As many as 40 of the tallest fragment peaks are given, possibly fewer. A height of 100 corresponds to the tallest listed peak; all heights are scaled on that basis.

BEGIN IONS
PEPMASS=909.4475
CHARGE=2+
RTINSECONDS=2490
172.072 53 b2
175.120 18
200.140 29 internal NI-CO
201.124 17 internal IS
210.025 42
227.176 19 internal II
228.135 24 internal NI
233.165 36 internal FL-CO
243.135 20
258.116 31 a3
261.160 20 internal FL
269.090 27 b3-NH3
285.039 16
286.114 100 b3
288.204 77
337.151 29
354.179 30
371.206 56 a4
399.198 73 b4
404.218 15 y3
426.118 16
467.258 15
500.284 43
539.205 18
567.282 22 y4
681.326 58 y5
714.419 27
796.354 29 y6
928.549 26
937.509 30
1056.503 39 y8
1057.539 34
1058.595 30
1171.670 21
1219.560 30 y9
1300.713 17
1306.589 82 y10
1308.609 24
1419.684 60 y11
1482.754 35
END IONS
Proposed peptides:
* GNNIISYFLDNYQEK: highly likely, 90%
Mods: none
Molecular formula: C82H120N20O27
Calculated mass: 1816.8632 Da
Precursor mass error: +9.5 ppm
Matched intensity: 59%
Bond coverage: 10 of 14
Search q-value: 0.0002
Neutral mass: 1816.880 Da
Stretches of unproven order: G1-N2, F8-L9, Q13-K15

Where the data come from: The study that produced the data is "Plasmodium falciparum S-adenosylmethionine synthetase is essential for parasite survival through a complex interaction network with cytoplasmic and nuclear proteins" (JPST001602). Experimental condition: organism: Plasmodium falciparum; strain: NF54; extract: streptavidin pull-down of biotinylated proteins; method: nanoLC-MS/MS Orbitrap Exploris 480 DDA positive mode. Proteins were digested with trypsin. Acquired with HCD fragmentation.